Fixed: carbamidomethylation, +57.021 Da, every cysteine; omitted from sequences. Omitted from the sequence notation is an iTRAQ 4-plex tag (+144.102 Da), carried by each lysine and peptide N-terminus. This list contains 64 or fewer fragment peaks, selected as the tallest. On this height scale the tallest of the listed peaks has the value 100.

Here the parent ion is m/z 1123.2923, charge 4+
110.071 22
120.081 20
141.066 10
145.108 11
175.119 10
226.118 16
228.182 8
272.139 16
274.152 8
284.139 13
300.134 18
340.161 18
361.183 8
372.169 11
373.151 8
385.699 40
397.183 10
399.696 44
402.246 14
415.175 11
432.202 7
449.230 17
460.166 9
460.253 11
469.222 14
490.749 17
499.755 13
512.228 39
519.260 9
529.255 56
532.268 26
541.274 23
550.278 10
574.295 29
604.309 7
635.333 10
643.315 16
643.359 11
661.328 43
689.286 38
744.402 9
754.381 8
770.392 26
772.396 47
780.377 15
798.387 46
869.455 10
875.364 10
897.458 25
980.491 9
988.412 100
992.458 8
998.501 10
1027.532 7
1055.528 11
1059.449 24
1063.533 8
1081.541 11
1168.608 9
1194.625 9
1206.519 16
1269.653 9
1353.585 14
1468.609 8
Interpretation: ESVNSHVTTLGPQNFPASDKEPWLVDFFAP(+15.99)WCPPCR
Confidence: moderate, 80%
Not ruled out: ESVNSHVTTLGPQNFPASDKEPWLVDFFAPW(+15.99)CPPCR - very low, 10%
The fragments leave the site open.
Protein match: DnaJ homolog subfamily C member 10 (Dnajc10, Q9DC23) | Neutral mass: 4489.140 Da
What each peak is (first sequence): 110.07 -> immonium H | 120.08 -> immonium F | 145.11 -> cleaved tag | 175.12 -> y1 | 226.12 -> int(PQ) | 272.14 -> int(P(+15.99)W-CO) | 274.15 -> b1 | 284.14 -> int(PW) | 300.13 -> int(P(+15.99)W) | 340.16 -> int(PQN) | 361.18 -> b2 | 397.18 -> int(GPQN) | 399.70 -> b6++ | 402.25 -> int(KE) | 415.18 -> y3-NH3 | 432.20 -> y3 | 449.23 -> b7++ | 460.17 -> int(P(+15.99)WC) | 460.25 -> b3 | 490.75 -> b8-H2O++ | 499.76 -> b8++ | 512.23 -> y4-NH3 | 529.26 -> y4 | 541.27 -> b9-H2O++ | 550.28 -> b9++ | 574.30 -> b4 | 604.31 -> int(SDKE) | 635.33 -> b11++ | 643.32 -> b5-H2O | 661.33 -> b5 | 689.29 -> y5 | 770.39 -> a6 | 772.40 -> int(PASDKE) | 780.38 -> b6-H2O | 798.39 -> b6 | 869.46 -> a7 | 875.36 -> y6 | 897.46 -> b7 | 980.49 -> b8-H2O | 988.41 -> y7 | 998.50 -> b8 | 1059.45 -> y8 | 1081.54 -> b9-H2O | 1194.63 -> b10-H2O | 1206.52 -> y9 | 1269.65 -> b11 | 1353.59 -> y10 | 1468.61 -> y11

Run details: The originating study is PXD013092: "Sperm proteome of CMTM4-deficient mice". The sample material stems from Mus musculus. Digestion of the proteins employed trypsin. MS/MS acquired on Q Exactive.